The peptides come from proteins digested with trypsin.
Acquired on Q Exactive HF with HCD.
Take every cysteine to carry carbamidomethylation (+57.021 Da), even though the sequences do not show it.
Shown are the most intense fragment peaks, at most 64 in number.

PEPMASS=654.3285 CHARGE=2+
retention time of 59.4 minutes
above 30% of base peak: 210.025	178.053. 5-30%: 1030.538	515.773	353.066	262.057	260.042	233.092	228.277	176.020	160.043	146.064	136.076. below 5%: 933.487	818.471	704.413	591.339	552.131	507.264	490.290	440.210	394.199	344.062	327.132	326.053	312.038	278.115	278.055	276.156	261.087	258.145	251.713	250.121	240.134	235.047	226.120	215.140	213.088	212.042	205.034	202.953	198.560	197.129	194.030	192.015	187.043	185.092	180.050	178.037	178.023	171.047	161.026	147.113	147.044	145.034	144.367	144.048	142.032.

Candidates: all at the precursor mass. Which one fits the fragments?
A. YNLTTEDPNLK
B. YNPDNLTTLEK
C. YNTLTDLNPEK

Final answer: B, YNPDNLTTLEK. b and y ion matches: 4 for A, 10 for B and 5 for C.

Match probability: 99%
Peaks accounted for: immonium Y (136.076), y9 (1030.538), y9^2 (515.773), b2 (278.115), y8 (933.487), y4 (490.290), y1 (147.113), b2-17 (261.087), y5 (591.339), int. NPD (327.132), y2 (276.156), a2 (250.121), y2-18 (258.145), y7 (818.471), y6 (704.413), y9-17^2 (507.264)